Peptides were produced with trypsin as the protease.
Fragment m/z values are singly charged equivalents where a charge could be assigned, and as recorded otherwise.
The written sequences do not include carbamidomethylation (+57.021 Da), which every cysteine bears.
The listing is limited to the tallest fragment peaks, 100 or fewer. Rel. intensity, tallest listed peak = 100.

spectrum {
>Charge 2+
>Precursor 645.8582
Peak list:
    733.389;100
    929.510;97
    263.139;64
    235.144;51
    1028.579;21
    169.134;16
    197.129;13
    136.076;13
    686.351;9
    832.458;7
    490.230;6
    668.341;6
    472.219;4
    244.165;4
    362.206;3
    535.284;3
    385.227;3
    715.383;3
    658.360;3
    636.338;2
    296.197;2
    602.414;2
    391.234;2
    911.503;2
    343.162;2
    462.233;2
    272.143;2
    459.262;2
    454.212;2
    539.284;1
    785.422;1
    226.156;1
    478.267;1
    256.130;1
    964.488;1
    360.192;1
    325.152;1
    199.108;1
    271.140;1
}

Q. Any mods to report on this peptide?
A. No reportable modification.

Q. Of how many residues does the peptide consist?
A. 12 residues long.

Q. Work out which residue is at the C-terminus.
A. K, that is, lysine.

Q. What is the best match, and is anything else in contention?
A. YVVPVPTGSFPK - 99%

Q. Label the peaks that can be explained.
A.
| m/z | ion |
|---|---|
| 136.076 | Y immonium |
| 169.134 | internal VP-CO |
| 197.129 | internal VP |
| 199.108 | internal PT |
| 226.156 | y2-H2O |
| 235.144 | a2 |
| 244.165 | y2 |
| 256.130 | internal PTG |
| 263.139 | b2 |
| 296.197 | internal VVP |
| 343.162 | internal PTGS |
| 362.206 | b3 |
| 391.234 | y3 |
| 459.262 | b4 |
| 478.267 | y4 |
| 490.230 | internal PTGSF |
| 535.284 | y5 |
| 539.284 | internal PVPTGS |
| 636.338 | y6 |
| 715.383 | y7-H2O |
| 733.389 | y7 |
| 832.458 | y8 |
| 911.503 | y9-H2O |
| 929.510 | y9 |
| 1028.579 | y10 |